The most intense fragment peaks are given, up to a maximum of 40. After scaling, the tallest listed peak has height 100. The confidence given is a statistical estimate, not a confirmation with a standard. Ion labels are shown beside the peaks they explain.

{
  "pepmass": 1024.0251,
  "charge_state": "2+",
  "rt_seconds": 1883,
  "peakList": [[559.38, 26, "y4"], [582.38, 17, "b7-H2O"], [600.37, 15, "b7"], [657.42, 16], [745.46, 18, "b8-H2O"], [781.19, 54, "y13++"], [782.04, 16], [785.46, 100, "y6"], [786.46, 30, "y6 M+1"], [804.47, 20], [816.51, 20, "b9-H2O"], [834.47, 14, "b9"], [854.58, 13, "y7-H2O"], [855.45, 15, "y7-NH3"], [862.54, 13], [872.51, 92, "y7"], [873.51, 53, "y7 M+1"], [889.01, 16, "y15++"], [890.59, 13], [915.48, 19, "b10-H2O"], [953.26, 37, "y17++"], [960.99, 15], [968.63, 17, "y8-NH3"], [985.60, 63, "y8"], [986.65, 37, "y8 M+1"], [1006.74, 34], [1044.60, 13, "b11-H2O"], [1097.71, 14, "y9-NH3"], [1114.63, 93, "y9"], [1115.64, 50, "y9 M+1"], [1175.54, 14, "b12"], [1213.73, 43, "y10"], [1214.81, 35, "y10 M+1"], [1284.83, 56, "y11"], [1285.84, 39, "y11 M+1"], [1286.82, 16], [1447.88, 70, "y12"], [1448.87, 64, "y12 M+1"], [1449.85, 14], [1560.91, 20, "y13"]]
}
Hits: {"AAGATDIYAVELSPERQQK": "almost certain, 99%"}
PTMs: none
Elemental formula: C88H143N25O31
Calculated monoisotopic mass: 2046.0382 Da
Matched intensity: 88%
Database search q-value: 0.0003
Protein: (R,R)-butanediol dehydrogenase (bdhA, O34788)
Protein positions: 190-208
Species: Bacillus subtilis
Precursor neutral mass: 2046.036 Da
Stretches of unproven order: G3-A4, T5-D6, P14-E15, R16-K19

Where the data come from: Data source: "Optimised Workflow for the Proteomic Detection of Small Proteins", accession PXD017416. Species sampled: Bacillus subtilis subsp. subtilis str. 168. Sample conditions: strain: 168 trp+; material: cells (intracellular proteins); extract: Lys-C digest; method: LTQ Orbitrap Elite, CID. Fragmentation technique: CID. Expect fragment mass errors of up to 0.5 m/z.